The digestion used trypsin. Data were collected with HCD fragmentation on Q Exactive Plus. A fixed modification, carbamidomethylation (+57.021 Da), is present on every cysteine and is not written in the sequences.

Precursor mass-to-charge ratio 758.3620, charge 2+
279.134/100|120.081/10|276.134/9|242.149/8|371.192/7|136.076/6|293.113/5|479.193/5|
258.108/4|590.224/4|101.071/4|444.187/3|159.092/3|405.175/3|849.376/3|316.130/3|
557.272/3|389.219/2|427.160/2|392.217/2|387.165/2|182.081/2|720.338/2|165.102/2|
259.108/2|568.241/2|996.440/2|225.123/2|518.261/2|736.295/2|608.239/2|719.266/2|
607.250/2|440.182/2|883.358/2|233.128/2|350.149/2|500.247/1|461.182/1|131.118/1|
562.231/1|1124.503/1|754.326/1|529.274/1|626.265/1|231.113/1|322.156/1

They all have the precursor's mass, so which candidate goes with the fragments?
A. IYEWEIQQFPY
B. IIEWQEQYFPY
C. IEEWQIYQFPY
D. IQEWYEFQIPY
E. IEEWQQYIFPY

The answer is D. The b and y ion matches total 2 for A, 2 for B, 2 for C, 10 for D and 2 for E.

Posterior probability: 99%
Annotation:
101.071 imm(Q)
120.081 imm(F)
136.076 imm(Y)
159.092 imm(W)
182.081 y1
225.123 b2-NH3
242.149 b2
258.108 internal-QE
276.134 internal-FQ
279.134 y2
293.113 internal-YE
316.130 internal-EW
322.156 internal-WY-CO
350.149 internal-WY
371.192 b3
387.165 internal-EFQ-H2O
389.219 internal-FQI
392.217 y3
405.175 internal-EFQ
440.182 internal-YEF
444.187 internal-QEW
461.182 internal-EWY-H2O
479.193 internal-EWY
518.261 internal-EFQI
529.274 a4
557.272 b4
568.241 internal-YEFQ
607.250 internal-QEWY
720.338 b5
849.376 b6
996.440 b7
1124.503 b8